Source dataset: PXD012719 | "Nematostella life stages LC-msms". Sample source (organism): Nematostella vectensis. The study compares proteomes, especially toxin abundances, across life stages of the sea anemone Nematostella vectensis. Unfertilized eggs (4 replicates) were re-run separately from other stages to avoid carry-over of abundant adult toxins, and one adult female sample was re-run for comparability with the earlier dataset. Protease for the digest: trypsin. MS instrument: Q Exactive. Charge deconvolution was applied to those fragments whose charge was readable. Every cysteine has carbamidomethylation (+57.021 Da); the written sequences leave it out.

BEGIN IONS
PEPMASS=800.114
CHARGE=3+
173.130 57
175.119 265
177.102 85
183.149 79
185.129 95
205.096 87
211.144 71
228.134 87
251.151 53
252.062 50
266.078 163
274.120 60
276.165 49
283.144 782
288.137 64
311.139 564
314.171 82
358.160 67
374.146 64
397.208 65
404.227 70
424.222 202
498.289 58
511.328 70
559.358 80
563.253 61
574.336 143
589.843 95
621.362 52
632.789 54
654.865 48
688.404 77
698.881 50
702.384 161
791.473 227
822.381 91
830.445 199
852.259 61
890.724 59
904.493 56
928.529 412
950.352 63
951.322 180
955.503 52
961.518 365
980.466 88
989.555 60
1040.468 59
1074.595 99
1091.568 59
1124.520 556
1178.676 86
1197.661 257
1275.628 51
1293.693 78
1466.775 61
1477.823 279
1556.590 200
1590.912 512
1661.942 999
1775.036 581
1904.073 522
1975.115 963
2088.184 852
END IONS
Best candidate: FYLAELALALDHLHGLGIIYR
Match probability: 99%
Theoretical neutral mass: 2397.3209 Da; Matched intensity: 64%; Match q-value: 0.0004; Observed mass: 2397.320 Da
Identified fragments: 1661.942 y15, 1975.115 y18, 2088.184 y19, 283.144 a2, 1775.036 y16, 311.139 b2, 1904.073 y17, 1590.912 y14, 928.529 y8, 1477.823 y13, 175.119 y1, 791.473 y7, 424.222 b3, 589.843 y10(2+), 185.129 int. LA, 228.134 int. GLG, 1178.676 y10, 314.171 int. LAE, 1293.693 y11, 251.151 int. HL, 621.362 y5